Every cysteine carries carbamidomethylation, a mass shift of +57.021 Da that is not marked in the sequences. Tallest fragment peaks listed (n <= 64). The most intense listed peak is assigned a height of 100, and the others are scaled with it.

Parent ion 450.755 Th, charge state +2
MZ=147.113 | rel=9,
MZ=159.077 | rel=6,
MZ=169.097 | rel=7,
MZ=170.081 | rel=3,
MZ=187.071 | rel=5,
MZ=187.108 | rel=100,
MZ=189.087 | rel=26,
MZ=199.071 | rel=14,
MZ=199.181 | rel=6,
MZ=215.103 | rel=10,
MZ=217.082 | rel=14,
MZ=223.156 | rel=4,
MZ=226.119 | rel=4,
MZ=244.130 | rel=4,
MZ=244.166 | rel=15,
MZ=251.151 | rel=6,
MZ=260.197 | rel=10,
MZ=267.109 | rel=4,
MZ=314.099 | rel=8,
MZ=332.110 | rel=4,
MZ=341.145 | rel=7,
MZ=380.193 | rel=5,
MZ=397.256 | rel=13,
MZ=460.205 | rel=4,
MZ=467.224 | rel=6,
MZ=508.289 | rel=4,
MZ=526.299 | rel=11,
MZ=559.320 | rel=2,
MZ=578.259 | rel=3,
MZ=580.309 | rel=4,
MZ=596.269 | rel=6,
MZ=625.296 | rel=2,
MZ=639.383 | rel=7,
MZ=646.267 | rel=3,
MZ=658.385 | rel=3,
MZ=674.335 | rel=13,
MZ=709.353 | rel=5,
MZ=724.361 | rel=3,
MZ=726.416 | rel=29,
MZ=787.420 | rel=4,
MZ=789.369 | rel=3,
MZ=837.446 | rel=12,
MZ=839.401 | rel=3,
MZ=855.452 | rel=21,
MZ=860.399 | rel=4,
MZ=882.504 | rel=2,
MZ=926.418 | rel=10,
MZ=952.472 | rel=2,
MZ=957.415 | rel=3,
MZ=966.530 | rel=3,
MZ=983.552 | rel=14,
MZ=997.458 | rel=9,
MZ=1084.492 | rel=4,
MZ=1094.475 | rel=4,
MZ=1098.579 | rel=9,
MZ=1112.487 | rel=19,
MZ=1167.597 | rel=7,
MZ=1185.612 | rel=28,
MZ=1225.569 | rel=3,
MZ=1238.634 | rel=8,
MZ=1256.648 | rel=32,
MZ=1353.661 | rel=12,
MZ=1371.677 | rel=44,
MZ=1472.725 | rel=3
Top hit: ILSEVDPK
Confidence in the match: 90%
Mods: none
Chemical formula: C40H69N9O14
Matched intensity: 7%
Backbone bonds with an ion: 4 of 7
Protein: VOC domain-containing protein (g.31381, A0A1B6G0D8)
Position in protein: 217-224
Order not shown by the fragments: S3-D6
Annotation:
MZ=147.113 | rel=9 | ann=y1,
MZ=159.077 | rel=6 | ann=none,
MZ=169.097 | rel=7 | ann=none,
MZ=170.081 | rel=3 | ann=none,
MZ=187.071 | rel=5 | ann=none,
MZ=187.108 | rel=100 | ann=none,
MZ=189.087 | rel=26 | ann=none,
MZ=199.071 | rel=14 | ann=none,
MZ=199.181 | rel=6 | ann=a2,
MZ=215.103 | rel=10 | ann=none,
MZ=217.082 | rel=14 | ann=none,
MZ=223.156 | rel=4 | ann=none,
MZ=226.119 | rel=4 | ann=none,
MZ=244.130 | rel=4 | ann=none,
MZ=244.166 | rel=15 | ann=y2,
MZ=251.151 | rel=6 | ann=none,
MZ=260.197 | rel=10 | ann=none,
MZ=267.109 | rel=4 | ann=none,
MZ=314.099 | rel=8 | ann=none,
MZ=332.110 | rel=4 | ann=none,
MZ=341.145 | rel=7 | ann=none,
MZ=380.193 | rel=5 | ann=none,
MZ=397.256 | rel=13 | ann=none,
MZ=460.205 | rel=4 | ann=none,
MZ=467.224 | rel=6 | ann=none,
MZ=508.289 | rel=4 | ann=none,
MZ=526.299 | rel=11 | ann=none,
MZ=559.320 | rel=2 | ann=none,
MZ=578.259 | rel=3 | ann=none,
MZ=580.309 | rel=4 | ann=none,
MZ=596.269 | rel=6 | ann=none,
MZ=625.296 | rel=2 | ann=none,
MZ=639.383 | rel=7 | ann=none,
MZ=646.267 | rel=3 | ann=none,
MZ=658.385 | rel=3 | ann=none,
MZ=674.335 | rel=13 | ann=y6,
MZ=709.353 | rel=5 | ann=none,
MZ=724.361 | rel=3 | ann=none,
MZ=726.416 | rel=29 | ann=none,
MZ=787.420 | rel=4 | ann=y7,
MZ=789.369 | rel=3 | ann=none,
MZ=837.446 | rel=12 | ann=none,
MZ=839.401 | rel=3 | ann=none,
MZ=855.452 | rel=21 | ann=none,
MZ=860.399 | rel=4 | ann=none,
MZ=882.504 | rel=2 | ann=none,
MZ=926.418 | rel=10 | ann=none,
MZ=952.472 | rel=2 | ann=none,
MZ=957.415 | rel=3 | ann=none,
MZ=966.530 | rel=3 | ann=none,
MZ=983.552 | rel=14 | ann=none,
MZ=997.458 | rel=9 | ann=none,
MZ=1084.492 | rel=4 | ann=none,
MZ=1094.475 | rel=4 | ann=none,
MZ=1098.579 | rel=9 | ann=none,
MZ=1112.487 | rel=19 | ann=none,
MZ=1167.597 | rel=7 | ann=none,
MZ=1185.612 | rel=28 | ann=none,
MZ=1225.569 | rel=3 | ann=none,
MZ=1238.634 | rel=8 | ann=none,
MZ=1256.648 | rel=32 | ann=none,
MZ=1353.661 | rel=12 | ann=none,
MZ=1371.677 | rel=44 | ann=none,
MZ=1472.725 | rel=3 | ann=none

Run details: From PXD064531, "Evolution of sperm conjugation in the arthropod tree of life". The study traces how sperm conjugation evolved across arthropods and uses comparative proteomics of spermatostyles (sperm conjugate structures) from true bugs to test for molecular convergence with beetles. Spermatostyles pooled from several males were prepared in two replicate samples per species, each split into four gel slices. Sample conditions: organism: Cuerna striata; material: spermatostyles (pooled from several males); extract: SDS-PAGE gel slice, in-gel tryptic digest; fraction: gel slice 4. Proteolysis was carried out with trypsin. Acquisition was done on Orbitrap Fusion Lumos.